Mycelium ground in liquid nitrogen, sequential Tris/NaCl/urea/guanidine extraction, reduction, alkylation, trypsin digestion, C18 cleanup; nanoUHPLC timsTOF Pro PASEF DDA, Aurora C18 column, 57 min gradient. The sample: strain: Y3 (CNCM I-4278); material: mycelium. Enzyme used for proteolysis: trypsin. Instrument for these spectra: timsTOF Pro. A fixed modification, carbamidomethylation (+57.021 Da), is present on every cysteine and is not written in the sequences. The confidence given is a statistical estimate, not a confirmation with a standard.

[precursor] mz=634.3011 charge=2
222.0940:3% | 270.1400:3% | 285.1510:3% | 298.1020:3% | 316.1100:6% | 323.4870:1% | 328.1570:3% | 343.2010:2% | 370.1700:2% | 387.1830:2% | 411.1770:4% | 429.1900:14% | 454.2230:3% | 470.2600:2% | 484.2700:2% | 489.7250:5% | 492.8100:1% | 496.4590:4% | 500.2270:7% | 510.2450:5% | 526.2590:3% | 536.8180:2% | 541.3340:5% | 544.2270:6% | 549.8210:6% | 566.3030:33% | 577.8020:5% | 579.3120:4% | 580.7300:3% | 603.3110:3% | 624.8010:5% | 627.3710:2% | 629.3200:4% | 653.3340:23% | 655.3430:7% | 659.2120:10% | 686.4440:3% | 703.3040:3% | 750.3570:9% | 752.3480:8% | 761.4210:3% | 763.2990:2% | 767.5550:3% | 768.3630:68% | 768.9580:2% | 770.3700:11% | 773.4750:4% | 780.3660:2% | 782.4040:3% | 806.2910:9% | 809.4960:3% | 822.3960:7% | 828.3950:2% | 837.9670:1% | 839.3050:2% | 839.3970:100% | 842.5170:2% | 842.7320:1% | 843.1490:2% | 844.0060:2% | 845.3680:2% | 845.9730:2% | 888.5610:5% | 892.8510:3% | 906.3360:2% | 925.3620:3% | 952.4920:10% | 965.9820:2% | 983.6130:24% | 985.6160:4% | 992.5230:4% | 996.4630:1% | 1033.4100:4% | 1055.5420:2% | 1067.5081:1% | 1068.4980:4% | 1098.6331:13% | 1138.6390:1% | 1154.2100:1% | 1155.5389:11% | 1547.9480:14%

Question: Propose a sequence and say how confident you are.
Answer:
1. [+42.0106]-ASDLADSPFFR, probability 0.99

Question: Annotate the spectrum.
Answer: 298.10 = b3-H2O | 316.11 = b3 | 387.18 = internal SDLA | 411.18 = b4-H2O | 429.19 = b4 | 500.23 = b5 | 566.30 = y4 | 653.33 = y5 | 750.36 = y6-H2O | 768.36 = y6 | 839.40 = y7 | 952.49 = y8 | 1067.51 = y9

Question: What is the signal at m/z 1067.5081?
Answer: m/z 1067.5081 corresponds to y9, i.e. the last 9 residues (DLADSPFFR), charge 1+.

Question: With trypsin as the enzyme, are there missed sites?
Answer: Count: 0.

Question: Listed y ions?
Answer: y4, y5, y6, y7, y8 and y9.

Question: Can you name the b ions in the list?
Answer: b3, b4 and b5.